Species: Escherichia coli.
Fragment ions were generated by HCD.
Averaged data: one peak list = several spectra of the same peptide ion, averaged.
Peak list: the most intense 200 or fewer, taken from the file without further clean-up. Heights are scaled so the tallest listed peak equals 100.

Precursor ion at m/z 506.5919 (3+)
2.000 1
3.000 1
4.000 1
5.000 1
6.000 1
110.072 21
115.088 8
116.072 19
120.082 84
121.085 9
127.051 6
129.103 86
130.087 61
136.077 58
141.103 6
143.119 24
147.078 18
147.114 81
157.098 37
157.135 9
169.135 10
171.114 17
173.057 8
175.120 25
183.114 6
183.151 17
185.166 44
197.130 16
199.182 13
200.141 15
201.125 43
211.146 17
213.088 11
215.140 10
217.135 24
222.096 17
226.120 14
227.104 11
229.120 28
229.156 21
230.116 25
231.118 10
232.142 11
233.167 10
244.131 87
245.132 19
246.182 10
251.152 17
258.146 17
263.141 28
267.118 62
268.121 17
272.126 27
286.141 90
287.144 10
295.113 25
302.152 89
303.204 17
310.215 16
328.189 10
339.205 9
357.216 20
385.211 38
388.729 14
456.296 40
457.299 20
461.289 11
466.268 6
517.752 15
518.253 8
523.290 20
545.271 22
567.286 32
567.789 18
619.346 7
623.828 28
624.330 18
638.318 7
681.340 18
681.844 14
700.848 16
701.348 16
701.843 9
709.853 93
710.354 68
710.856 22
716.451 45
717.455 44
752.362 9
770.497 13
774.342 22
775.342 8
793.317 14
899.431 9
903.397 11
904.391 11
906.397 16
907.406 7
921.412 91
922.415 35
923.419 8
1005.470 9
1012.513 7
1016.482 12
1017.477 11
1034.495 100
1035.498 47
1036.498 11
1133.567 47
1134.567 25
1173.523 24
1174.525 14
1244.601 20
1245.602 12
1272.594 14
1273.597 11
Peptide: VGDIVIFNDGYGVK with a sodium ion in place of a proton (+21.982 Da); the site is not settled
How sure: confident
Source protein: Co-chaperonin GroES (groES, P0A6F9); Protein positions: 61-74; Protein's organism: Escherichia coli
Marked peaks: imm F = 120.082 | imm F iso1 = 121.085 | a2 = 129.103 | y1-NH3 = 130.087 | imm Y = 136.077 | y1 = 147.114 | b2 = 157.098 | int. GD = 173.057 | int. DI-CO = 201.125 | int. DI = 229.120 | y2-NH3 = 229.156 | a3 = 244.131 | a3 iso1 = 245.132 | y2 = 246.182 | b3 = 272.126 | int. GDI = 286.141 | int. GDI iso1 = 287.144 | y3 = 303.204 | int. DIV = 328.189 | a4 = 357.216 | b4 = 385.211 | y4 = 466.268 | y9²⁺ = 517.752 | y9²⁺ iso1 = 518.253 | y5 = 523.290 | y10²⁺ = 567.286 | y10²⁺ iso1 = 567.789 | y11²⁺ = 623.828 | y11²⁺ iso1 = 624.330 | y12²⁺ = 681.340 | y12²⁺ iso1 = 681.844 | y13-H2O²⁺ = 700.848 | y13-H2O²⁺ iso1 = 701.348 | y13-H2O²⁺ iso2 = 701.843 | y13²⁺ = 709.853 | y13²⁺ iso1 = 710.354 | y13²⁺ iso2 = 710.856 | y7 = 774.342 | y7 iso1 = 775.342 | y8-H2O = 903.397 | y8-H2O iso1 = 904.391 | y8 = 921.412 | y8 iso1 = 922.415 | y8 iso2 = 923.419 | y9-H2O = 1016.482 | y9-H2O iso1 = 1017.477 | y9 = 1034.495 | y9 iso1 = 1035.498 | y9 iso2 = 1036.498 | y10 = 1133.567 | y10 iso1 = 1134.567 | a12 = 1244.601 | a12 iso1 = 1245.602 | b12 = 1272.594 | b12 iso1 = 1273.597